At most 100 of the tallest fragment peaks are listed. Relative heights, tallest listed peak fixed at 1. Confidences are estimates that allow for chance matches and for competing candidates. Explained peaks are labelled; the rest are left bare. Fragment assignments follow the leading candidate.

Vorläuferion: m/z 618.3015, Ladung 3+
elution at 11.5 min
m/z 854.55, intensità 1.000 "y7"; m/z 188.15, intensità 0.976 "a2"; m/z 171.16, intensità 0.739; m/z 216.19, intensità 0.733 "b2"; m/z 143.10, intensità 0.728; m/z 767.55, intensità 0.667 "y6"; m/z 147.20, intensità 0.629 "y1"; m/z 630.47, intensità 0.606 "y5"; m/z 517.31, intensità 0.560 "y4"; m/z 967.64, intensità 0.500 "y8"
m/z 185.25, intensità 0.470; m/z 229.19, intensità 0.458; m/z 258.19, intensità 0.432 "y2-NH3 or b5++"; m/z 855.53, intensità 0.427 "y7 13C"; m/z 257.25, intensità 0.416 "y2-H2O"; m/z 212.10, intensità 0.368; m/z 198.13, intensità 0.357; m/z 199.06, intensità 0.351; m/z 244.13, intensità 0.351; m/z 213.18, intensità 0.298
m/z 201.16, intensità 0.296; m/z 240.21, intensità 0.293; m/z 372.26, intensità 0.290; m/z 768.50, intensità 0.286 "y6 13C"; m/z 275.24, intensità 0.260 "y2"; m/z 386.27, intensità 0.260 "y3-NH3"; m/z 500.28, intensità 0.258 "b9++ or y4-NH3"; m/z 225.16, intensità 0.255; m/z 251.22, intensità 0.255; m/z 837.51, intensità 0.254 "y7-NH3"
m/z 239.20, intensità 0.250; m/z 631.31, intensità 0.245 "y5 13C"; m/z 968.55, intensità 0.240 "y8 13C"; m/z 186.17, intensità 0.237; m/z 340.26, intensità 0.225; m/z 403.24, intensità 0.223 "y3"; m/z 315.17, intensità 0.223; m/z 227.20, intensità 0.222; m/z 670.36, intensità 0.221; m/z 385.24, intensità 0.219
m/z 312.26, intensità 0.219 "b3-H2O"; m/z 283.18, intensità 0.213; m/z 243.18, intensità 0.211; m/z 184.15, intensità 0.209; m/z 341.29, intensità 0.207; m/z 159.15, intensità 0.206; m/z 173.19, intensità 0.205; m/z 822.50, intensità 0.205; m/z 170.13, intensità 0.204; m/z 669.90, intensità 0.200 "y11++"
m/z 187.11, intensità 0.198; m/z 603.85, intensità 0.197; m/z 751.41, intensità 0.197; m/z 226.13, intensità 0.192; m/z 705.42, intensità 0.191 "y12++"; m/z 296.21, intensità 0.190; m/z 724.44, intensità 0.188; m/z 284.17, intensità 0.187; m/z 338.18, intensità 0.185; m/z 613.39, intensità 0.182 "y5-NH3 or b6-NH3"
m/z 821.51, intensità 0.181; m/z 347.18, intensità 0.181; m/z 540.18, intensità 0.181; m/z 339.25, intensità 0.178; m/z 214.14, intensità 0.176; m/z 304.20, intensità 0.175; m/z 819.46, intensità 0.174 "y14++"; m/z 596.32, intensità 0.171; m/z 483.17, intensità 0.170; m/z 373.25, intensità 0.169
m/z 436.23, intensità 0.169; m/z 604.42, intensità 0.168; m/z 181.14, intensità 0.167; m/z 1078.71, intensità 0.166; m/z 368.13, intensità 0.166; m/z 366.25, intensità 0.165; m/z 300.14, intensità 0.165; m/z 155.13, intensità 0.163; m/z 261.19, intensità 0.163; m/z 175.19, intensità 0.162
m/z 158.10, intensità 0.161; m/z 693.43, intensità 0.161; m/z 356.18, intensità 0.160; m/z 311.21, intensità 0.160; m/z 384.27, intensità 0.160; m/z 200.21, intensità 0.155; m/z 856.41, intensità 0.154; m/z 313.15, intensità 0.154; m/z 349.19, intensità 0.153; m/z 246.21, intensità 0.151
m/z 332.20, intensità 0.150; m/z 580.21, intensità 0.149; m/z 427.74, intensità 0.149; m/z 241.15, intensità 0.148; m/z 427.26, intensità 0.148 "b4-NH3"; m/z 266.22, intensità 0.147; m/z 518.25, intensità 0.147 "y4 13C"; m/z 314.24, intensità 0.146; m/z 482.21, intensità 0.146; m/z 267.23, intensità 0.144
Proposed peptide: NTNNADQQLSHLNQQK (confidence 99%)
Modified residues: none
Theoretical neutral mass: 1851.8824 Da
Error: +0.2 ppm
Explained intensity: 39%
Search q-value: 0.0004
Termini: one end was not made by the enzyme
Order not shown by the fragments: N1-T2, D6-Q8

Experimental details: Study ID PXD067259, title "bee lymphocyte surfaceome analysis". Sample source (organism): Apis mellifera. Recorded for this sample: material: hemocytes; extract: cell-surface tryptic shaving peptides. Proteins were subjected to digestion with trypsin. Mass spectrometer Orbitrap Exploris 240, fragmentation HCD. The fragment scans are low resolution (about ±0.5 m/z).